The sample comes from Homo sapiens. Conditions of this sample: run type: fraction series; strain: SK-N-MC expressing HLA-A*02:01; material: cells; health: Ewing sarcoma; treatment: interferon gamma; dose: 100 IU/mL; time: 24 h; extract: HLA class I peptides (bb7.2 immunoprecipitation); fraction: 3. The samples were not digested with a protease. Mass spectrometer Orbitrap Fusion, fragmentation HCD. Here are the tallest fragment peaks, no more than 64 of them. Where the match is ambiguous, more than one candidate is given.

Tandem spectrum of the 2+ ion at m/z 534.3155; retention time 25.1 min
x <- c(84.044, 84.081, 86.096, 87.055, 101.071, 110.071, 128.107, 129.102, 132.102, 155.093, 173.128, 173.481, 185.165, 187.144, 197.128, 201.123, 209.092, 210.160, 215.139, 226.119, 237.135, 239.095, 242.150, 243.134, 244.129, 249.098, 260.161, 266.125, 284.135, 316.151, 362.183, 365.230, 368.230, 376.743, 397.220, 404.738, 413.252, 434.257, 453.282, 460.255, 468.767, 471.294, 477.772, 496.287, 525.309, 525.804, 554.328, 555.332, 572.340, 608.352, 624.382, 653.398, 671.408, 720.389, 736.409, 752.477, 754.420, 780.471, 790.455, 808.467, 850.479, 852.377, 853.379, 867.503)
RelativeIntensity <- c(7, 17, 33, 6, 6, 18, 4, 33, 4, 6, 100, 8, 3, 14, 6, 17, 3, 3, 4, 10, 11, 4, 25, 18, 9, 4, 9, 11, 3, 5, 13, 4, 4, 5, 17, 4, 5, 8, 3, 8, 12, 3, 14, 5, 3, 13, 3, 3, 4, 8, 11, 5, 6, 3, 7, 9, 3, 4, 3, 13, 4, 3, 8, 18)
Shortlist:
- SLDKKVHQL (prob. 99%)
Mods: none
Molecular formula: C47H82N14O14
Mass error: +2.8 ppm
Share of listed intensity explained: 72%
Protein match: Protein furry homolog-like (FRYL, O94915)
Protein's organism: Homo sapiens
Neutral mass: 1066.616 Da
Marked peaks: 84.044 is Imm-Q-NH3; 84.081 is Imm-K-NH3; 86.096 is Imm-L/I; 101.071 is Imm-Q; 110.071 is Imm-H; 132.102 is y1; 173.128 is a2; 201.123 is b2; 237.135 is int(VH); 242.150 is y2-H2O; 243.134 is y2-NH3; 244.129 is int(DK); 260.161 is y2; 266.125 is int(HQ); 316.151 is b3; 365.230 is int(KVH); 368.230 is y6-NH3(2+); 376.743 is y6(2+); 397.220 is y3; 404.738 is b7(2+); 434.257 is y7(2+); 460.255 is b8-NH3(2+); 468.767 is b8(2+); 471.294 is int(DKKV); 496.287 is y4; 525.309 is prec-H2O(2+); 525.804 is prec-NH3(2+); 554.328 is b5-H2O; 572.340 is b5; 624.382 is y5; 653.398 is b6-H2O; 671.408 is b6; 752.477 is y6; 780.471 is a7; 790.455 is b7-H2O; 808.467 is b7; 850.479 is y7-NH3; 867.503 is y7